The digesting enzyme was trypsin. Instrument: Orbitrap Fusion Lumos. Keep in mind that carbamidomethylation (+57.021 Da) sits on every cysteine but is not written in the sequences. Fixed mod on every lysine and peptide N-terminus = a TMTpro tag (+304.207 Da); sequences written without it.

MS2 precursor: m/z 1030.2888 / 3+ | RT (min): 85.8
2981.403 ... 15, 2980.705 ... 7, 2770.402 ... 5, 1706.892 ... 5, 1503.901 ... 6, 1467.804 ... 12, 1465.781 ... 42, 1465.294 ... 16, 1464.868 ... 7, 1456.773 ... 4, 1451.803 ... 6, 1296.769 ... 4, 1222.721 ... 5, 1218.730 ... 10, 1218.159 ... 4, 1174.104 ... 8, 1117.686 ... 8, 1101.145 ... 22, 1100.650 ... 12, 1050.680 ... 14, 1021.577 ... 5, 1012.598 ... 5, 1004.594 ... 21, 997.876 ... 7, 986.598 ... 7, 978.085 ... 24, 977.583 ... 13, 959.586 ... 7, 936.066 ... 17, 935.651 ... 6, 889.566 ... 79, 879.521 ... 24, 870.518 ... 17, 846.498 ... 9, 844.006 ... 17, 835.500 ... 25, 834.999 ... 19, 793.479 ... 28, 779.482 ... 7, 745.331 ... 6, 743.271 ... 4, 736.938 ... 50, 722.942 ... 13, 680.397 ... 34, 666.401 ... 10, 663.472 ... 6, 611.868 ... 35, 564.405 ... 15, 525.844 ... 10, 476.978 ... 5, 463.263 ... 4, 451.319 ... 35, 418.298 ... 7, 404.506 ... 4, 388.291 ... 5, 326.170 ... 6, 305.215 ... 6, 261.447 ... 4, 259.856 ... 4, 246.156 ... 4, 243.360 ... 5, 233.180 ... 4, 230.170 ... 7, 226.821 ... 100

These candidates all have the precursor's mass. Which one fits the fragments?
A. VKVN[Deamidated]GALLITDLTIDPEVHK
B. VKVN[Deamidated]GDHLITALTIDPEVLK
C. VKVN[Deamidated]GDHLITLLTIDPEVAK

Answer: B, VKVN[Deamidated]GDHLITALTIDPEVLK. Matched b and y ions by option: 4 for A, 22 for B and 11 for C.

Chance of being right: 99%
Peak assignments:
mz,ion
889.566,y5
736.938,b8^2
451.319,y1
611.868,b6^2
680.397,b7^2
793.479,b9^2
835.500,b10-NH3^2
879.521,b11^2
978.085,b13-NH3^2
1101.145,b15^2+i
1004.594,y6
834.999,b10-H2O^2
936.066,b12^2
844.006,b10^2
870.518,b11-H2O^2
564.405,y2
1050.680,b4
977.583,b13-H2O^2
1100.650,b15^2
666.401,y9^2
1218.730,y8
525.844,b4^2
1117.686,y7
986.598,b13^2
663.472,y3
305.215,tag ion
1503.901,y11
935.651,b3
326.170,internal-IDP
1222.721,b6